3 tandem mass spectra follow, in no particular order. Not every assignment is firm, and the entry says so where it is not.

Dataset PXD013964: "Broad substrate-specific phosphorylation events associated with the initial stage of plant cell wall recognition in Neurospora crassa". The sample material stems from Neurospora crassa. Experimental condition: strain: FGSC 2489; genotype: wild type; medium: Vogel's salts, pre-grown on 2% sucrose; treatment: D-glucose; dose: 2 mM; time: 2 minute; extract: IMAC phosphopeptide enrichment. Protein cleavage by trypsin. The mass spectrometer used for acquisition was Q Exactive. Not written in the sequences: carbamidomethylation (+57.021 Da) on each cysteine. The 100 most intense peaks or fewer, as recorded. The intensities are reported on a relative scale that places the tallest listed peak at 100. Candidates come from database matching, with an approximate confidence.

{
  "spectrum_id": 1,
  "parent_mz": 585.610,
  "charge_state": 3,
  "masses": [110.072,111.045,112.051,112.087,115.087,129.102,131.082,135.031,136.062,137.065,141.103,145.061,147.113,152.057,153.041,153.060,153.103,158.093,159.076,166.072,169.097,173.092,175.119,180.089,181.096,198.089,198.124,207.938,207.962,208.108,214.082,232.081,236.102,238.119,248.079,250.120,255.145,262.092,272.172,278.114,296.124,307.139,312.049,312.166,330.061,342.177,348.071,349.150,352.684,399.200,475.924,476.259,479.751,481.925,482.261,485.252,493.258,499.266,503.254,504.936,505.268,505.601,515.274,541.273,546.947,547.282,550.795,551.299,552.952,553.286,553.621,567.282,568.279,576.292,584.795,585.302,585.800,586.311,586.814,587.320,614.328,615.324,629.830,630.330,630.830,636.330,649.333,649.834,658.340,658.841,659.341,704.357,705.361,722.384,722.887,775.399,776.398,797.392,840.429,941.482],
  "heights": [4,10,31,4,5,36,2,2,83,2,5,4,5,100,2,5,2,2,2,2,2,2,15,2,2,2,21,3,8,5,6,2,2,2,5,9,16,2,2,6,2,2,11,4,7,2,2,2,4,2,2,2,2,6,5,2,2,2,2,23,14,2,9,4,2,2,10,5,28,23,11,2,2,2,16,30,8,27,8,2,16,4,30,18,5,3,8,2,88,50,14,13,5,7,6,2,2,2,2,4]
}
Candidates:
- SGS(ph)KGSAAATSRPTSPGR: more likely than not
- S(ph)GSKGSAAATSRPTSPGR: less likely
The doubt is over which residue is modified.
Explained peaks (best match):
112.087: immonium R-17
145.061: b_2
158.093: y_1-17
175.119: y_1
214.082: b_3-98
312.166: y_3-17
342.177: b_4-98
399.200: b_5-98
479.751: y_9^2
481.925: y_15^3
482.261: y_15^3 13C
499.266: y_5-18
515.274: y_10^2
550.795: y_11^2
551.299: y_11^2 13C
552.952: precursor-98^3
553.286: precursor-98^3 13C
553.621: precursor-98^3 13C2
614.328: y_6
629.830: y_13^2
630.330: y_13^2 13C
630.830: y_13^2 13C2
649.333: y_14-18^2
649.834: y_14-18^2 13C
658.340: y_14^2
658.841: y_14^2 13C
659.341: y_14^2 13C2
722.384: y_15^2
722.887: y_15^2 13C
840.429: y_8-17
941.482: y_9-17

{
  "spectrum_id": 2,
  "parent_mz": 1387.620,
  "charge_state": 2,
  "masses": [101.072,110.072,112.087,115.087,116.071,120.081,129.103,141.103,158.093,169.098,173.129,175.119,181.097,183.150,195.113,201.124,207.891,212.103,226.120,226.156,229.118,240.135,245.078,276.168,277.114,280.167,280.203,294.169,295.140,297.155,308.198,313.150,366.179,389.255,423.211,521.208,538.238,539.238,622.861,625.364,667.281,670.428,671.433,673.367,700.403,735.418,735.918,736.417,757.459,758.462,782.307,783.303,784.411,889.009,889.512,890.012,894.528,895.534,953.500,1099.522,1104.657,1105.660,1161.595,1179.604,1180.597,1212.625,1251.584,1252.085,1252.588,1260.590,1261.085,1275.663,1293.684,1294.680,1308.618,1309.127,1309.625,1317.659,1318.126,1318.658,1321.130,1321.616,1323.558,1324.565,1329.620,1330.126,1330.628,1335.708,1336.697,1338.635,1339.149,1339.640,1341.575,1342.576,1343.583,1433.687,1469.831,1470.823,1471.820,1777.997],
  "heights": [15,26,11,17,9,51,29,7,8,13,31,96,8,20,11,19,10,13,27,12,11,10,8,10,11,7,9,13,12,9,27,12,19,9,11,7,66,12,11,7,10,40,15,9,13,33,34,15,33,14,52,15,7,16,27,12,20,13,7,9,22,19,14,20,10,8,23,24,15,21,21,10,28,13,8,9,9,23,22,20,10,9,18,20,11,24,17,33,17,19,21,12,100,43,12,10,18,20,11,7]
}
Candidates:
- RHEDEDLAYPDPERPSS(ph)PSLLDR: highly likely
- RHEDEDLAYPDPERPS(ph)SPSLLDR: less likely
The doubt is over which residue is modified.
Formula: C114H177N34O45P
Calculated mass: 2773.2345 Da
Stretches of unproven order: R1-H2, L7-D11, P12-S17, P18-D22
Explained peaks (best match):
110.072: immonium H
112.087: immonium R-17
158.093: y_1-17
175.119: y_1
294.169: b_2
423.211: b_3
521.208: b_4-17
538.238: b_4
539.238: b_4 13C
667.281: b_5
700.403: y_6
782.307: b_6
953.500: y_9-98
1251.584: b_22-98^2
1252.085: b_22-98^2 13C
1252.588: b_22-98^2 13C2
1260.590: y_22-98^2
1261.085: y_22-98^2 13C
1323.558: b_11-18
1324.565: b_11-17
1335.708: y_12-98
1338.635: precursor-98^2
1341.575: b_11
1342.576: b_11 13C
1343.583: b_11 13C2
1433.687: y_12

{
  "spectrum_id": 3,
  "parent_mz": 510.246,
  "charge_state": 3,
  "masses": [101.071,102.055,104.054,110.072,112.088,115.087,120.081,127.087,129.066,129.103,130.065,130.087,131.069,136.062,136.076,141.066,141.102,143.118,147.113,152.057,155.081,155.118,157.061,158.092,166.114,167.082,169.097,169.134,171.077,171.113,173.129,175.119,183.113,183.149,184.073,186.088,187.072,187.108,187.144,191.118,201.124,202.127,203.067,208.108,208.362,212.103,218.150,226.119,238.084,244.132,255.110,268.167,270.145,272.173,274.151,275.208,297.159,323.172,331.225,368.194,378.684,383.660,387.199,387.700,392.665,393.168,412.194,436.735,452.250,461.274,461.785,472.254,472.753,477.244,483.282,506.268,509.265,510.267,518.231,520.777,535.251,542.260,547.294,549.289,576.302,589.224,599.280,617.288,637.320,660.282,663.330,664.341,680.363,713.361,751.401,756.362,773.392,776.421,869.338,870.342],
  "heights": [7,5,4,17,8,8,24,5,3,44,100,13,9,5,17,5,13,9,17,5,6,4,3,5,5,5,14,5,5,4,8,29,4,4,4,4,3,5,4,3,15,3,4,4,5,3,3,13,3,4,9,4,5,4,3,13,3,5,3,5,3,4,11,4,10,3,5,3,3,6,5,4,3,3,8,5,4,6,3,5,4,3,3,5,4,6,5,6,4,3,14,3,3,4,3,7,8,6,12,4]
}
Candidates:
- ANS(ph)LSSILSDADKK: more likely than not
- ANSLS(ph)SILSDADKK: less likely
- ANSLSS(ph)ILSDADKK: less likely
The doubt is over which residue is modified.
Explained peaks (best match):
129.103: y_1-18
130.087: y_1-17
147.113: y_1
158.092: a_2
186.088: b_2
187.108: y_3-17^2
255.110: b_3-98
275.208: y_2
368.194: b_4-98
436.735: y_8-17^2
461.274: y_4
542.260: b_6-98
576.302: y_5
663.330: y_6
680.363: y_13-98^2
776.421: y_7